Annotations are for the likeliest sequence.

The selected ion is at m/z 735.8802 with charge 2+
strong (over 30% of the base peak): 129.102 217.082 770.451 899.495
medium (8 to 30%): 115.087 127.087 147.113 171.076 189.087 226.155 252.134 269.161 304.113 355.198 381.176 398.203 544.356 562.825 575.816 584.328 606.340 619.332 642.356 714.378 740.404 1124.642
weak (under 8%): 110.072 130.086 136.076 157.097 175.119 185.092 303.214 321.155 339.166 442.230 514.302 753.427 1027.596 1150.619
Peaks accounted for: 147.113 -> y1 +K; 303.214 -> y2 +R; 544.356 -> y4 +QL; 770.451 -> y6 +PE; 899.495 -> y7 +E; 1027.596 -> y8 +K; 514.302 -> y8(2+); 1124.642 -> y9 +P; 562.825 -> y9(2+); 606.340 -> y10(2+) +S; 129.102 -> y1-H2O; 130.086 -> y1-NH3; 753.427 -> y6-NH3; 355.198 -> internal PKE; 442.230 -> internal ESPK
Top hit: [+43.0058]-SESPKEPEQLRK (prob. 99%)
Calculated mass: 1469.7474 Da | Explained intensity: 48% | Backbone bonds with an ion: 8 of 11 | Neutral mass: 1469.746 Da | Stretches of unproven order: S1-E2, P7-E8, Q9-L10

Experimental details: The sample was taken from Homo sapiens. For digestion, trypsin was used. The data were collected using HCD fragmentation.